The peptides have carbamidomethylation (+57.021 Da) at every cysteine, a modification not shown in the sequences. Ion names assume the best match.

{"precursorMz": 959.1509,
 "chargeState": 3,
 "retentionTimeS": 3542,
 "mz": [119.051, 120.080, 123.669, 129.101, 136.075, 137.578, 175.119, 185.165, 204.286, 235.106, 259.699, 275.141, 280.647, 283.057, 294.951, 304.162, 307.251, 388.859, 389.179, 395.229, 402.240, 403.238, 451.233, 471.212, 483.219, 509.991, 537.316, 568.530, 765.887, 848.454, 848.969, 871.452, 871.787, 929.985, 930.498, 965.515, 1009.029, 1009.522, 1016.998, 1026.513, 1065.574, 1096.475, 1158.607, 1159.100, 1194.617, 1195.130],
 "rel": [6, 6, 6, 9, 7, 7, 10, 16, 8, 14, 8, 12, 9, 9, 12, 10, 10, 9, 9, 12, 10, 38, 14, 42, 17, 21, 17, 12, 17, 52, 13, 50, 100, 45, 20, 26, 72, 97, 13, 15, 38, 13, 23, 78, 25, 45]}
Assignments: y1+ +R (175.119) | y5++ (280.647) | y17++ (848.454) | y18++ +Y (929.985) | y19++ +A (965.515) | y20++ +S (1009.029) | y21++ +I (1065.574) | y23++ +GE (1158.607) | y27+++ (871.452) | a2+ (235.106) | int. AYGP (389.179) | int. PGAAGE (483.219) | imm(F) (120.080) | imm(Y) (136.075) | y27+++ isotope (871.787) | y23++ isotope (1159.100)
Peptide: DFPGAAGEISAYGPGLVSIAVVQDGDGRR with an M+1 precursor [90%]
Formula: C125H196N36O42
Cleavages seen: 9 of 28
Taxon: Homo sapiens
Order taken from the database: D1-F2, P3-A6, G7-E8, G13-D24, G25-R28

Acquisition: The sample under study is from Homo sapiens. Peptides were generated by digestion with trypsin. The method of fragmentation was HCD.